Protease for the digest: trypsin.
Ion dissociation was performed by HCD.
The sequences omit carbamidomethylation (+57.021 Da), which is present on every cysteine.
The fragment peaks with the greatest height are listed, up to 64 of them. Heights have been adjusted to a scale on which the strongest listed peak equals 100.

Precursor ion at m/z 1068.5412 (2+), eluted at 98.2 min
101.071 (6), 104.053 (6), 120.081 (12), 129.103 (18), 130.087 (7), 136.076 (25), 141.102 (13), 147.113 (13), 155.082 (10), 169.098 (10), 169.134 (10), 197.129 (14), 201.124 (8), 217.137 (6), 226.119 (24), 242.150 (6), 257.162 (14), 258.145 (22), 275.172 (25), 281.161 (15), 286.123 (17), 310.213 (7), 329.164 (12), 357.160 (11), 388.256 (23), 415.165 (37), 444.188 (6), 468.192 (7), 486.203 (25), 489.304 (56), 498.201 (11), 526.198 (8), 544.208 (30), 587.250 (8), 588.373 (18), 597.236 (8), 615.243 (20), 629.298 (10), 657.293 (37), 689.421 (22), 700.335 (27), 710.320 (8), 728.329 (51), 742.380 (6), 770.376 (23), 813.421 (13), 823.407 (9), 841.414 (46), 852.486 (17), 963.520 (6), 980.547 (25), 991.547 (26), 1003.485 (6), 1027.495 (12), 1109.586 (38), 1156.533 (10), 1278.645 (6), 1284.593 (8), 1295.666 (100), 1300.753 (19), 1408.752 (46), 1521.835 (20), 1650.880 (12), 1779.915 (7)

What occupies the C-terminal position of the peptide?
Lysine, K.

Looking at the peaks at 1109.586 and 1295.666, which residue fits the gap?
Spacing 186.080 -> tryptophan (W), residue mass 186.079.

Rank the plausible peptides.
APGMEELIWEQYTVTLQK [very high]

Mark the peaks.
101.071 → immonium Q
104.053 → immonium M
129.103 → y1-H2O
130.087 → y1-NH3
136.076 → immonium Y
141.102 → a2
147.113 → y1
155.082 → internal PG
169.098 → b2
201.124 → internal TV
226.119 → b3
242.150 → internal LQ
257.162 → y2-H2O
258.145 → y2-NH3
275.172 → y2
286.123 → internal PGM
329.164 → a4
357.160 → b4
388.256 → y3
415.165 → internal PGME
444.188 → internal WEQ
468.192 → b5-H2O
486.203 → b5
489.304 → y4
544.208 → internal PGMEE
587.250 → a6
588.373 → y5
597.236 → b6-H2O
615.243 → b6
657.293 → internal PGMEEL
689.421 → y6
700.335 → a7
710.320 → b7-H2O
728.329 → b7
813.421 → a8
823.407 → b8-H2O
841.414 → b8
852.486 → y7
963.520 → y8-NH3
980.547 → y8
1027.495 → b9
1109.586 → y9
1156.533 → b10
1278.645 → y10-NH3
1284.593 → b11
1295.666 → y10
1408.752 → y11
1521.835 → y12
1650.880 → y13
1779.915 → y14

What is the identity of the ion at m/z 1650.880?
Peak m/z 1650.880 -> y13: the last 13 residues (ELIWEQYTVTLQK), charge 1+.

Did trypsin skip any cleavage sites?
It has none.